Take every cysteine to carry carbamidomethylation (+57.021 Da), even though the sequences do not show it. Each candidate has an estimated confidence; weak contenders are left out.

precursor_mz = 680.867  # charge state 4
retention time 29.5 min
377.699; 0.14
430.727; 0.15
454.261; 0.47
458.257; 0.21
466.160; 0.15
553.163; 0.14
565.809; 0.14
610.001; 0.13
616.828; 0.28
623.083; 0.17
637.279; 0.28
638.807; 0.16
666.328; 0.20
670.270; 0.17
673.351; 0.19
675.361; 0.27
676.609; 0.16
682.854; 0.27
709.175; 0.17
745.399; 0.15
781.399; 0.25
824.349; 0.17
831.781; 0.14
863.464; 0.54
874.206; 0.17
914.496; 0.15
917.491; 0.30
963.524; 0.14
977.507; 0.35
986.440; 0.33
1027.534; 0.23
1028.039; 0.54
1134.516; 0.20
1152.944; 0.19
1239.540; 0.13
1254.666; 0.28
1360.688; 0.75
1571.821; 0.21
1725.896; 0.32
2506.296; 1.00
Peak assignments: y8 (917.491), y11 2+ +TLT (616.828), y16 (1725.896), y16 2+ (863.464), y23 (2506.296), b9-H2O (977.507), b15-H2O (1571.821), parent-NH3 4+ (676.609), int(PDKL) (454.261)
Proposed sequence: LTPDKLPETPGPELTLTPSKDELTK
Assignment confidence: uncertain
Other possibilities: none close
Observed mass: 2719.439 Da

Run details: Sampled organism(s): Periconia digitata. Experimental condition: strain: Y3 (CNCM I-4278); material: mycelium. Digestion enzyme: trypsin. Instrument: timsTOF Pro.